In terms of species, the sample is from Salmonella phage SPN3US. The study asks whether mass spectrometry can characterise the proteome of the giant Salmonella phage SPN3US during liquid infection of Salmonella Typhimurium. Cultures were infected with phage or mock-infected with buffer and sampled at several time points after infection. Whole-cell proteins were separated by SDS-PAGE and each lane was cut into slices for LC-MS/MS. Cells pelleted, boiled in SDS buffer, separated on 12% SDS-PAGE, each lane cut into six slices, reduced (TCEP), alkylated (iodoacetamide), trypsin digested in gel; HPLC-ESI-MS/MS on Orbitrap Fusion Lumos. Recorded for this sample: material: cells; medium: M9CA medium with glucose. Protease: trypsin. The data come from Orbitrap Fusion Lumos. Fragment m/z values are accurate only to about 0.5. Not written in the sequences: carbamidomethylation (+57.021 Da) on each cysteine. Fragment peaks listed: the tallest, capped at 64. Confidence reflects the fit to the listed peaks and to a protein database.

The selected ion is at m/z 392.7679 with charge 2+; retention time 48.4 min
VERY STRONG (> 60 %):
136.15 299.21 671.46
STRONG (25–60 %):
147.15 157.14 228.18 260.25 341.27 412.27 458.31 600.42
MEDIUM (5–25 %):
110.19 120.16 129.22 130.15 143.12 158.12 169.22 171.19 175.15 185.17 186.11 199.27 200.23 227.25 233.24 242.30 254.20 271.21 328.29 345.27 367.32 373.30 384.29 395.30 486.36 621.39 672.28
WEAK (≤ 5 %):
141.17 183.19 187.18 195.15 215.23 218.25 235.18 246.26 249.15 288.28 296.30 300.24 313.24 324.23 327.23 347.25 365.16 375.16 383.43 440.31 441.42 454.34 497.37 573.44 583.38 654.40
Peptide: IANLIIK (confidence 99%)
Elemental formula: C37H69N9O9
Theoretical neutral mass: 783.5218 Da
Matched intensity: 50%
Measured neutral mass: 783.521 Da
Fragment ions: 129.22 y(1)-H2O | 147.15 y(1) | 157.14 a(2) | 185.17 b(2) | 242.30 y(2)-H2O | 260.25 y(2) | 271.21 a(3) | 299.21 b(3) | 373.30 y(3) | 395.30 b(4)-NH3 | 412.27 b(4) | 486.36 y(4) | 497.37 a(5) | 583.38 y(5)-NH3 | 600.42 y(5) | 621.39 b(6)-NH3 | 654.40 y(6)-NH3 | 671.46 y(6) | 672.28 y(6) isotope